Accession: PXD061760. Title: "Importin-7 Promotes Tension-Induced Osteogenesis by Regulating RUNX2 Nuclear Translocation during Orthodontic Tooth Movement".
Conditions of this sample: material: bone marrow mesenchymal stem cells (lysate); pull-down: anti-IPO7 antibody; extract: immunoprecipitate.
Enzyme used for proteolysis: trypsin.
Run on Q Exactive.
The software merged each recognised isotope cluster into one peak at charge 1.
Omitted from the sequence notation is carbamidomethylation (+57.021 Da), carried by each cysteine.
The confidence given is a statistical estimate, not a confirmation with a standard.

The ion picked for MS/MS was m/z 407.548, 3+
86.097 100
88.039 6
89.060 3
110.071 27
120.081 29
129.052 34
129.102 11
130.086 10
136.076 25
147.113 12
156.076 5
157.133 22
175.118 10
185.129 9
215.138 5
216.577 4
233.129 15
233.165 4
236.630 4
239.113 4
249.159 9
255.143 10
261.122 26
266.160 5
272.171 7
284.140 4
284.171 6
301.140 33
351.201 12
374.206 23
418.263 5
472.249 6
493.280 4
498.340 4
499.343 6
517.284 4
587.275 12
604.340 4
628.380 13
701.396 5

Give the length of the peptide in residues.
Number of residues: 10.

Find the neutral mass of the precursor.
(m/z − 1.00728) × 3 = 1219.622 Da.

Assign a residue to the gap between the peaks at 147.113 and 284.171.
That is a gap of 137.058, so it matches histidine (H) (residue mass 137.059).

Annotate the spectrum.
86.097: immonium L/I
88.039: immonium D
110.071: immonium H
120.081: immonium F
129.102: y1-H2O+
130.086: y1-NH3+
136.076: immonium Y
147.113: y1+
233.129: a2+
236.630: y4++
239.113: internal TH
261.122: b2+
266.160: y2-H2O+
284.171: y2+
374.206: b3+
472.249: y4+
587.275: y5+

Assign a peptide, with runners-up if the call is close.
PYLFLDSTHK
Confidence in the match: 0.99

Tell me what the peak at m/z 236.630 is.
That peak, m/z 236.630, is y4++: the last 4 residues (STHK), charge 2+.

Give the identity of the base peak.
At m/z 86.097: immonium L/I, corresponding to the immonium ion of leucine or isoleucine.

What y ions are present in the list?
y1, y2, y4 and y5.